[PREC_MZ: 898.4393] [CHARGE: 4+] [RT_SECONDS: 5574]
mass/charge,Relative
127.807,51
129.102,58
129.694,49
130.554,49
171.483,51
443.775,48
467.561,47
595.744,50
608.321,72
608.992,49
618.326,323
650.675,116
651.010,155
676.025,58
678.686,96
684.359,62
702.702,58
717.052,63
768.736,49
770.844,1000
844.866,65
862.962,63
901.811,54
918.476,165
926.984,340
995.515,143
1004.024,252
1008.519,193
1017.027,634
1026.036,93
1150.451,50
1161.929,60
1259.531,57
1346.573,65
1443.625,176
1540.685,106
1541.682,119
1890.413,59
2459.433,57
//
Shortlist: {"LRWSRARVSFPFGYEPTPPSSDDSYETAMLK": "60%"}
Neutral mass: 3589.728 Da
Annotation:
* 129.102 = y(1)-H2O
* 618.326 = b(15) 3+
* 650.675 = b(16) 3+
* 651.010 = b(16) 3+ isotope
* 684.359 = b(17) 3+
* 770.844 = y(14) 2+
* 918.476 = b(15)-NH3 2+
* 926.984 = b(15) 2+
* 1017.027 = b(17)-H2O 2+
* 1026.036 = b(17) 2+
* 1259.531 = y(11)
* 1346.573 = y(12)
* 1443.625 = y(13)
* 1540.685 = y(14)
* 1541.682 = y(14) isotope

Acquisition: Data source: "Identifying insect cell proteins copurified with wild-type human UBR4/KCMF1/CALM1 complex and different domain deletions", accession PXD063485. The sample derives from Trichoplusia ni. The sample: strain: High Five cells; material: purified recombinant human UBR4/KCMF1/CALM1 complex with copurified insect proteins; extract: HisTrap affinity and size-exclusion purification. Peptides were generated by digestion with trypsin. Which instrument and fragmentation? Orbitrap Exploris 480 and HCD.